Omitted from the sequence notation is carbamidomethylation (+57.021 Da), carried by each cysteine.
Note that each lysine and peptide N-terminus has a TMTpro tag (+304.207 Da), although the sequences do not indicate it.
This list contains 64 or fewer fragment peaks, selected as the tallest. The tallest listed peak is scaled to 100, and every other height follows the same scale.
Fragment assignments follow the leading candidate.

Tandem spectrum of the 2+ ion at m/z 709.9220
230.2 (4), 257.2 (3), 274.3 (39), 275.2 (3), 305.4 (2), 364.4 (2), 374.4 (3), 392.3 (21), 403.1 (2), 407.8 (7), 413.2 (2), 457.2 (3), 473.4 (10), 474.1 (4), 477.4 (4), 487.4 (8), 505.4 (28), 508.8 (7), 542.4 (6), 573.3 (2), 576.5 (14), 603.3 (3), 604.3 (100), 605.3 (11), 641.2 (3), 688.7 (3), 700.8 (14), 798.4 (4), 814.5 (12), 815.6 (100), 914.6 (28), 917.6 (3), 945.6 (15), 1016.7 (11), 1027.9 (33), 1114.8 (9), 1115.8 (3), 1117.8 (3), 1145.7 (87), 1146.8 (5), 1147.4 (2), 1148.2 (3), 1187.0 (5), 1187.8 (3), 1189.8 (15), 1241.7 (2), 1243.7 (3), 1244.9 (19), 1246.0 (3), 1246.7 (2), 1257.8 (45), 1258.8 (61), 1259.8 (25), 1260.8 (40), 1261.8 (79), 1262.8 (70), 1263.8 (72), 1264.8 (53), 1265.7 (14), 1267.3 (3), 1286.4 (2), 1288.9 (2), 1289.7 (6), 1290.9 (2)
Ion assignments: 604.3 b3 | 815.6 y7 | 1145.7 b8 | 274.3 y2 | 1027.9 y9 | 505.4 b2 | 914.6 y8 | 392.3 b1 | 1244.9 b9 | 945.6 b6 | 700.8 precursor-18^2+ | 576.5 a3 | 814.5 b5 | 1016.7 b7 | 487.4 b2-18 | 1146.8 b8 M+1 | 477.4 a2 | 257.2 y2-17 | 457.2 y4-17 | 1246.0 b9 M+1 | 1117.8 a8 | 364.4 a1 | 403.1 y3
Likeliest peptide: SLVPLMAEVR
Assignment confidence: secure, 99%
Runners-up: none in contention
Chemical formula: C57[13C]7H112N14[15N]2O17S; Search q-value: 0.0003; Protein match: Guanidino acid hydrolase, mitochondrial (Agmat, A2AS89); Location: 260-269; Precursor neutral mass: 1417.829 Da; Order not fixed by the main ion series: P4-L5

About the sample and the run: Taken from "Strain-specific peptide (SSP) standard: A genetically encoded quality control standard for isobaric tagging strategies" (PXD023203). The sample under study is from Mus musculus. A TMTpro 16-plex reference sample built from liver proteomes of eight genetically divergent mouse strains serves as a standard to measure reporter-ion interference, using peptides carrying strain-specific missense variants. The same mixed standard was injected in triplicate with three acquisition methods (high-resolution MS2, SPS-MS3, real-time-search MS3), each with and without FAIMS ion mobility. The sample: material: liver; mixed channels: liver from 8 mouse strains (129S1/SvImJ, A/J, C57BL/6J, CAST/EiJ, NOD/ShiLtJ, NZO/HlLtJ, PWK/PhJ, WSB/EiJ). Proteolysis: trypsin. MS instrument: Orbitrap Eclipse | fragmentation: CID. Fragment masses are of low resolution, good to about 0.5 m/z.